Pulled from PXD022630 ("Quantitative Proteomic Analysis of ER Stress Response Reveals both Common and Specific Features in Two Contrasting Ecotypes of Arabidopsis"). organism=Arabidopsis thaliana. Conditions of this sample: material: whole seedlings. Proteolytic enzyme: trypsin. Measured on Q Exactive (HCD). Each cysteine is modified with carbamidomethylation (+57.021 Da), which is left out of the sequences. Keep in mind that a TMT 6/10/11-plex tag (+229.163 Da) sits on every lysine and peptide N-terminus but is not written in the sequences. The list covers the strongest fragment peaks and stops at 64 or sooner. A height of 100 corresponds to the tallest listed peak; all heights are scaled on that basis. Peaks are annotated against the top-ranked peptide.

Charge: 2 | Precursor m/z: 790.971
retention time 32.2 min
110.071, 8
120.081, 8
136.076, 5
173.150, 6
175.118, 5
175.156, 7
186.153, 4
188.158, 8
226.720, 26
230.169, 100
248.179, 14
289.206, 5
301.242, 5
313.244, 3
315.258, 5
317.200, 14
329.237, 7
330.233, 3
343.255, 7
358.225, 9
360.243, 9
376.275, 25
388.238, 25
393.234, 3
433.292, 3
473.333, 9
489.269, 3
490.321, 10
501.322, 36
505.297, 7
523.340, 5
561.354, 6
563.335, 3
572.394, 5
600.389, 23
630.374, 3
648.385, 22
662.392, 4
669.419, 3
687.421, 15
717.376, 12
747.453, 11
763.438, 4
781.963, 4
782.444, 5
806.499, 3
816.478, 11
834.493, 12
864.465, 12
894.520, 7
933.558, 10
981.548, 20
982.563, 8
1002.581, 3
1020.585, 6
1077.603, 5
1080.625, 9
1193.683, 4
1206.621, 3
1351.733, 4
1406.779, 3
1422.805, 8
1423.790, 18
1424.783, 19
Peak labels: 230.169 (intact tag), 501.322 (b3+), 376.275 (y1+), 388.238 (b2+), 600.389 (b4+), 648.385 (y4+), 981.548 (y7+), 687.421 (b5+), 317.200 (b1+), 834.493 (b6+), 747.453 (y5+), 816.478 (b6-H2O+), 490.321 (y2+), 933.558 (b7+), 360.243 (a2+), 1080.625 (y8+), 473.333 (a3+), 982.563 (y7+ isotope), 120.081 (immonium F), 894.520 (y6+), 1020.585 (b8+), 561.354 (y3+), 289.206 (a1+), 572.394 (a4+), 781.963 (p-H2O++), 806.499 (a6+), 630.374 (y4-H2O+), 669.419 (b5-H2O+), 1002.581 (b8-H2O+)
Ranked matches: {"SALVSFVSANK": "99%"}
Mods: only the fixed ones
Theoretical neutral mass: 1579.9339 Da
Bond coverage: 10 of 10
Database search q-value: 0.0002
Precursor neutral mass: 1579.927 Da
Stretches of unproven order: none